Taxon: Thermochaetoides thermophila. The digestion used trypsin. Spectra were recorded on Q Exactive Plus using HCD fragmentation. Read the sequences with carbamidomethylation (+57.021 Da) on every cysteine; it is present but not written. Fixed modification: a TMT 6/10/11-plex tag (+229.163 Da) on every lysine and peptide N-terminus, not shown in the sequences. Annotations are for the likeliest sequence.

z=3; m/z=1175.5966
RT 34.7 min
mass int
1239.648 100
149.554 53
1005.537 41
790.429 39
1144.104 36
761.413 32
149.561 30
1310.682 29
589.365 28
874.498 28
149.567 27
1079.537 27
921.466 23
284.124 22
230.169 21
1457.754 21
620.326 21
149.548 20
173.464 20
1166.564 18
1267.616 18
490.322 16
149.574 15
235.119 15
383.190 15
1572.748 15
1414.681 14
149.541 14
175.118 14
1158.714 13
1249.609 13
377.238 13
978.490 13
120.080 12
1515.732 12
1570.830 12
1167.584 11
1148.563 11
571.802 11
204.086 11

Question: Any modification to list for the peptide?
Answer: No modification to report.

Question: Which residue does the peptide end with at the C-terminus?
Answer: It is arginine (R).

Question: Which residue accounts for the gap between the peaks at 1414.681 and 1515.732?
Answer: The two peaks differ by 101.051; this matches threonine (T), residue mass 101.048.

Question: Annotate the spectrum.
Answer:
175.118: y1 +R
589.365: y5
761.413: y7 +GD
874.498: y8 +L
1005.537: y9 +M
571.802: y10(2+) +H
1239.648: y11 +P
620.326: y11(2+)
1310.682: y12 +A
1457.754: y13 +F
1570.830: y14 +L
377.238: b1 +F
490.322: b2 +L
790.429: b6
921.466: b7 +M
978.490: b8 +G
1079.537: b9 +T
1166.564: b10 +S
1267.616: b11 +T
1414.681: b12 +F
1515.732: b13 +T
1572.748: b14 +G
1148.563: b10-H2O
1249.609: b11-H2O
235.119: internal PH
284.124: internal PGE
383.190: internal PGEV
120.080: immonium F
230.169: intact tag

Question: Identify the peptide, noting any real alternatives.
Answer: FLAGGDMGTSTFTGPGEVLFAPHMLGDITSLR, 0.99

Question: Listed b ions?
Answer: b1, b2, b6, b7, b8, b9, b10, b11, b12, b13 and b14.